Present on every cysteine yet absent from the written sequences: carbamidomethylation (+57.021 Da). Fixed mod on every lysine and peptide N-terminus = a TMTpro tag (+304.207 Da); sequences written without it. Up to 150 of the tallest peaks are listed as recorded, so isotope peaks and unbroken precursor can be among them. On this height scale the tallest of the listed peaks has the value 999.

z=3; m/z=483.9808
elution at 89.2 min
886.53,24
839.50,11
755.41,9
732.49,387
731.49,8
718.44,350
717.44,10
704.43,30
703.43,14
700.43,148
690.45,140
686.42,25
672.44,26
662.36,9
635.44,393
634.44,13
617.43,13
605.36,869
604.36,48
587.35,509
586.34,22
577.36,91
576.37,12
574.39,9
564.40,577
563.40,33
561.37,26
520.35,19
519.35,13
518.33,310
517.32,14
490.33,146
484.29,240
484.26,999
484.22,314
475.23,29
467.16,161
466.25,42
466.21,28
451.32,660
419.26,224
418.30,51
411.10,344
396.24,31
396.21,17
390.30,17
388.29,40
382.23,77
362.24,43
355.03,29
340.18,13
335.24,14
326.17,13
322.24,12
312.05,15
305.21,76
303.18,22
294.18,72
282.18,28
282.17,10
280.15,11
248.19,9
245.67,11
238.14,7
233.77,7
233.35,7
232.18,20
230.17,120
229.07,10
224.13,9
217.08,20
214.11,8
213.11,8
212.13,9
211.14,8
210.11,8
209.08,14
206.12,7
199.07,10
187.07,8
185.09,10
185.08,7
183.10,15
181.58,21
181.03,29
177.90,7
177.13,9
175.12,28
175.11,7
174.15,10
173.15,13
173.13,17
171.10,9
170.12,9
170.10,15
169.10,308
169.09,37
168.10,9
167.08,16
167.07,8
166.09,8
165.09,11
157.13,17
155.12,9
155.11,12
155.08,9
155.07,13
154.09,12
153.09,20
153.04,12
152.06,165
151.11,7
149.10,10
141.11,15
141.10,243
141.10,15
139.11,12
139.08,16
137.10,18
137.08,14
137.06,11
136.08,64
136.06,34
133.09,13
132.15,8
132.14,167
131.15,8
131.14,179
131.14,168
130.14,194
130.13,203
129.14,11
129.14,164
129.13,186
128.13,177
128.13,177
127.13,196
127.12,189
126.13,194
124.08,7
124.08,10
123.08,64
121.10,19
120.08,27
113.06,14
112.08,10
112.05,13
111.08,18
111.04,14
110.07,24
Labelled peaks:
605.36  b4+
451.32  y1+
564.40  y2+
587.35  b4-H2O+
635.44  y3+
732.49  y4+
718.44  b5+
518.33  b3+
169.10  int(PA)
141.10  int(PA-CO)
419.26  b2+
130.13  reporter ion
127.13  reporter ion
126.13  reporter ion
130.14  reporter ion
127.12  reporter ion
129.13  reporter ion
131.14  reporter ion
128.13  reporter ion
128.13  reporter ion
131.14  reporter ion
132.14  reporter ion
129.14  reporter ion
700.43  b5-H2O+
490.33  a3+
690.45  a5+
577.36  a4+
305.21  whole tag
362.24  b1+
282.18  int(LPA)
886.53  b7+
170.10  int(PA) isotope
617.43  y3-H2O+
129.14  reporter ion
211.14  int(LP)
131.15  reporter ion
132.15  reporter ion
Best candidate: GGVSLPALK (99%)
Formula: C54[13C]14H118N12[15N]4O17
Calculated mass: 1448.9212 Da
Precursor mass error: -0.4 ppm
Share of listed intensity explained: 65%
Cleavages seen: 8 of 8
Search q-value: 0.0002
Residues the ladder does not order: none

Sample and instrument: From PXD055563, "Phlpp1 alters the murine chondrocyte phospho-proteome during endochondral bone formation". Species sampled: Mus musculus. Recorded for this sample: material: chondrocytes; extract: phosphopeptide enriched (Fe-NTA); fraction: 06. Proteolytic enzyme: trypsin. Spectra were acquired on Orbitrap Fusion Lumos.